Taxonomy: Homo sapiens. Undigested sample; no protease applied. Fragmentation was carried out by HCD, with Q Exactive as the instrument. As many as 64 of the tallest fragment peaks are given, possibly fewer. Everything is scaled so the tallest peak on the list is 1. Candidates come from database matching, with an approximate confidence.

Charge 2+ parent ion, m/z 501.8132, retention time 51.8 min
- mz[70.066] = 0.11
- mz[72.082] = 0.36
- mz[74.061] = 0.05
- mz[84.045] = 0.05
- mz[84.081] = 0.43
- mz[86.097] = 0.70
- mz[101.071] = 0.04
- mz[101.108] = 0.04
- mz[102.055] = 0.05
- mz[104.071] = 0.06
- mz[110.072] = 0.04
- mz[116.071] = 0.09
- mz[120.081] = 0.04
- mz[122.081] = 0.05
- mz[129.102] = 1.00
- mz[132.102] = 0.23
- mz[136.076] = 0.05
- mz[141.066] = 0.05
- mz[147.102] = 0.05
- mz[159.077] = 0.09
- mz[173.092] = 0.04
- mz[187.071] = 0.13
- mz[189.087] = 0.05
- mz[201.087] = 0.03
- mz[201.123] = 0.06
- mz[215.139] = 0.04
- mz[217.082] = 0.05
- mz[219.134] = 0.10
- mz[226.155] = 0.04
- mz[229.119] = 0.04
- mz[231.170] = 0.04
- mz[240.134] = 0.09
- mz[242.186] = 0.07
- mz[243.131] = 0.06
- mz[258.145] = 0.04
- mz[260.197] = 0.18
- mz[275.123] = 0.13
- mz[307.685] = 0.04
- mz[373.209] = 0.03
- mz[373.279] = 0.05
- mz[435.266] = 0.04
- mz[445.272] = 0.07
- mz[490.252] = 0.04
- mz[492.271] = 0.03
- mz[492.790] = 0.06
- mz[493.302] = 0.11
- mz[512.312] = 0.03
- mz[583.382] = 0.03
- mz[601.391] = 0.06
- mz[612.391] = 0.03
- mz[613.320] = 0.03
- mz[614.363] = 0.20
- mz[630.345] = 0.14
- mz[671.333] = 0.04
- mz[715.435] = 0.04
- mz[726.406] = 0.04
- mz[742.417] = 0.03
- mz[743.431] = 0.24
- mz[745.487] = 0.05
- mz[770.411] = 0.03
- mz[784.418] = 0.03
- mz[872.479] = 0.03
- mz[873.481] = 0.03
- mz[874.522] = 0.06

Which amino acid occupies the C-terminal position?
L/I, that is, leucine or isoleucine.

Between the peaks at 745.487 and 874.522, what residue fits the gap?
Gap of 129.035 observed, consistent with residue mass 129.043 for glutamate (E).

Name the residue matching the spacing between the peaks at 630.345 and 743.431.
Between the peaks lies a gap of 113.086, matching leucine or isoleucine (L/I), for which the residue mass is 113.084.

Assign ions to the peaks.
imm(T) = 74.061 | imm(E-18) = 84.045 | imm(K-17) = 84.081 | imm(L/I) = 86.097 | a1 = 101.108 | imm(E) = 102.055 | y1 = 132.102 | b2-18 = 240.134 | y2-18 = 242.186 | b2 = 258.145 | y2 = 260.197 | STAI internal = 373.209 | y3 = 373.279 | prec-17^2+ = 493.302 | b6-17 = 613.320 | b6 = 630.345 | a7 = 715.435 | b7-17 = 726.406 | b7 = 743.431 | y7 = 745.487 | y8 = 874.522

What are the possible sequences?
1. KESTAIIKL (prob. 0.99)

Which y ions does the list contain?
y1, y2, y3, y7 and y8.

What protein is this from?
Ras-related GTP-binding protein D (RRAGD, Q9NQL2), residues 313 to 321.